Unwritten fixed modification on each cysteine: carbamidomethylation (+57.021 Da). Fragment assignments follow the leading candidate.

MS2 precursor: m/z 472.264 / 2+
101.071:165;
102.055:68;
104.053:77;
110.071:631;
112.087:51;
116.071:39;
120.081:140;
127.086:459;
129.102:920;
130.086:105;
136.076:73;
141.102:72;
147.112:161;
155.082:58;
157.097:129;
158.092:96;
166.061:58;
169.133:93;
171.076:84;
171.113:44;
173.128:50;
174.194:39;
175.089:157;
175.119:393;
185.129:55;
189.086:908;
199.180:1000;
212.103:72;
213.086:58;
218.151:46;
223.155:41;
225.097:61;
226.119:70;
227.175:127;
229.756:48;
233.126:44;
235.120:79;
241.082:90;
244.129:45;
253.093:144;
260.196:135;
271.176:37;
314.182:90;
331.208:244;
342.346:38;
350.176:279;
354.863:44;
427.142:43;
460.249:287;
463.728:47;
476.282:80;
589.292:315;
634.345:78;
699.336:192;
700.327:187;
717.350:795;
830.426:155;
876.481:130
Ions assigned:
y1 +R	175.119
y3 +GV	331.208
y4 +E	460.249
y5 +E	589.292
y6 +Q	717.350
y7 +I	830.426
b2 +LI	227.175
y1-17	158.092
y3-17	314.182
y6-18	699.336
y6-17	700.327
y6-18^2	350.176
a2	199.180
internal-GV-28	129.102
internal-GV	157.097
immonium Q	101.071
immonium E	102.055
immonium R-17	112.087
Potential peptides:
  LIQEEGVR [0.99]
Modifications: none
Theoretical neutral mass: 942.5134 Da
Explained intensity: 54%
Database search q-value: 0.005
Precursor neutral mass: 942.513 Da
Order taken from the database: G6-V7

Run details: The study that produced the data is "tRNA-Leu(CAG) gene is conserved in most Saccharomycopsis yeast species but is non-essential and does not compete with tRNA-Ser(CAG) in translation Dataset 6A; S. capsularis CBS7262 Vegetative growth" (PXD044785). The sample was sourced from Saccharomycopsis capsularis. Cells scraped from YPD agar; Preomics iST lysis, LysC/trypsin digestion, optional iST column fractionation; C18 nanoLC (60 min for fractions, 180 min for whole lysate) on Q Exactive, DDA top-12 HCD. Recorded for this sample: strain: CBS7262; material: cells; time: vegetative growth, 3 days; medium: YPD agar. Proteolysis was carried out with trypsin. Fragment spectra were generated by HCD and measured on Q Exactive.